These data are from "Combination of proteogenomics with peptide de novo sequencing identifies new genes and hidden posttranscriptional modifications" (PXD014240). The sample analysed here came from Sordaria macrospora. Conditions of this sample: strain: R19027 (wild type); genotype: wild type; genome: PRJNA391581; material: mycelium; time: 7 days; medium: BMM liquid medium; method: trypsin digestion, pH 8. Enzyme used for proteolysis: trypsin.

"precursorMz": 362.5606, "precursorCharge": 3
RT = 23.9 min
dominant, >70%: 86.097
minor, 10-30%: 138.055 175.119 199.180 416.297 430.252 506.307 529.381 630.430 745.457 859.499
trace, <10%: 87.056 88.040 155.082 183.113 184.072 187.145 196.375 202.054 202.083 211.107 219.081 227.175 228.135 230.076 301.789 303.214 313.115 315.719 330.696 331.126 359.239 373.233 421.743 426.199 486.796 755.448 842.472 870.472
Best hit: IINDTLIKR
ID confidence: confident, 99%
Modified residues: none; Calculated monoisotopic mass: 1084.6604 Da; Precursor error: -0.4 ppm; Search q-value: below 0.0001; Protein match: Hsp90 chaperone protein kinase-targeting subunit (SMACR_01906, A0A8S8ZTC9); Precursor neutral mass: 1084.660 Da; Order taken from the database: none
Assignments: 175.119 = y1; 303.214 = y2; 416.297 = y3; 529.381 = y4; 630.430 = y5; 315.719 = y5 2+; 745.457 = y6; 373.233 = y6 2+; 859.499 = y7; 430.252 = y7 2+; 486.796 = y8 2+; 227.175 = b2; 842.472 = y7-NH3; 421.743 = y7-NH3 2+; 199.180 = a2; 202.083 = int ND-CO; 228.135 = int IN; 230.076 = int ND; 313.115 = int NDT-H2O; 331.126 = int NDT; 86.097 = imm. L/I; 87.056 = imm. N; 88.040 = imm. D